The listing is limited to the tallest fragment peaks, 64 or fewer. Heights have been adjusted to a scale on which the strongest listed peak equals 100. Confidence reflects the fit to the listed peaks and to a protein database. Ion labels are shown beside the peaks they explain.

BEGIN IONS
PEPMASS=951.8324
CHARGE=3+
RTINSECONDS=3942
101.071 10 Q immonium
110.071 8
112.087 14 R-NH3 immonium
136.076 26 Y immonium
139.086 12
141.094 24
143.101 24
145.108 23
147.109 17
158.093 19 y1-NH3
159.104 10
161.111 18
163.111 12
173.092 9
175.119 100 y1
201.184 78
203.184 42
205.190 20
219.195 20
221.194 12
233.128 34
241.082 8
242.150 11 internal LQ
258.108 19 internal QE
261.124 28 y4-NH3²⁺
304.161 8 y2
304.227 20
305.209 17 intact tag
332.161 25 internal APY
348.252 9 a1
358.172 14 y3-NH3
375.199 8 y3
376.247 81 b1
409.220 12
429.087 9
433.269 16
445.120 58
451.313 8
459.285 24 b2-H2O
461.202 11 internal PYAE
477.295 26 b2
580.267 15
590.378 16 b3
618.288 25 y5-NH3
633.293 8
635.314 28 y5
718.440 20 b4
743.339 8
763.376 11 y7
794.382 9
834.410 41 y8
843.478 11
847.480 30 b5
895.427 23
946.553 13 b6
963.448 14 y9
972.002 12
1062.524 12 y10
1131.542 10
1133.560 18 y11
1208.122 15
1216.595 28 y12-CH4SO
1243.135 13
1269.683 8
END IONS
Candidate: (itraq8)-ATLQEVVGLRSDM(ox)AVEAGAPYAER
Confidence: 90%
Elemental formula: C115[13C]7H201N34[15N]O41S; Precursor error: +3.8 ppm; Backbone bonds with an ion: 15 of 23; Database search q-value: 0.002

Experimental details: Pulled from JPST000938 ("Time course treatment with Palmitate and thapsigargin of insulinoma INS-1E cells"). The sample was prepared from Rattus rattus. Conditions of this sample: material: INS-1E insulinoma cells; strain: INS-1E. The peptides come from proteins digested with trypsin. The fragmentation method was HCD, and the measurements were made on LTQ Orbitrap Velos.